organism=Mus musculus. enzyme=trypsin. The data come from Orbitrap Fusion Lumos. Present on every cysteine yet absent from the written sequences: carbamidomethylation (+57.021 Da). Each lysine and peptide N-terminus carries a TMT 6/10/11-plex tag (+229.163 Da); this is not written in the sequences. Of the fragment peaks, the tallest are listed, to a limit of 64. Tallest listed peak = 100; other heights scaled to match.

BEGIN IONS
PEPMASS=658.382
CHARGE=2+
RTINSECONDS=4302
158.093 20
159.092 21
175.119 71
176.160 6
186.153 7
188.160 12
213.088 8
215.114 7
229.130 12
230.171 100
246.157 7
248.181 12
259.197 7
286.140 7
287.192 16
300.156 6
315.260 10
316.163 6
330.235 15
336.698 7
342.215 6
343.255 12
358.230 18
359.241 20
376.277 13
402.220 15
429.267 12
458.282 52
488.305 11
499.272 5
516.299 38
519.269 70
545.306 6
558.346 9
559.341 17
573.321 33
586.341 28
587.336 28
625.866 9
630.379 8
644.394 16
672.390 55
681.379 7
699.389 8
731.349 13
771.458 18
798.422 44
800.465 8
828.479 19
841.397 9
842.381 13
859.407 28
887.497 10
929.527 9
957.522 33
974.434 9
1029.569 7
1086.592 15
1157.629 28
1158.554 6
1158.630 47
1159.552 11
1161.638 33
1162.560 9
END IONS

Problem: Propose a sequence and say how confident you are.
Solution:
- GAASGVVGELAR, confident, 99%

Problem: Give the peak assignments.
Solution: 158.093 is y1-NH3, 175.119 is y1, 229.130 is y2-NH3, 230.171 is tag ion, 246.157 is y2, 259.197 is a1, 286.140 is internal VGE, 287.192 is b1, 300.156 is internal GEL, 330.235 is a2, 342.215 is y3-NH3, 358.230 is b2, 359.241 is y3, 429.267 is b3, 488.305 is a4, 516.299 is b4, 545.306 is y5, 573.321 is b5, 644.394 is a6, 672.390 is b6, 771.458 is b7, 800.465 is y8, 828.479 is b8, 887.497 is y9, 929.527 is a9, 957.522 is b9, 1029.569 is y11
Looks chimeric with: LDQPDWTGR (2+, m/z 658.85): 458.282 is b2, 519.269 is y4, 586.341 is b3, 731.349 is y6, 798.422 is b5, 859.407 is y7, 974.434 is y8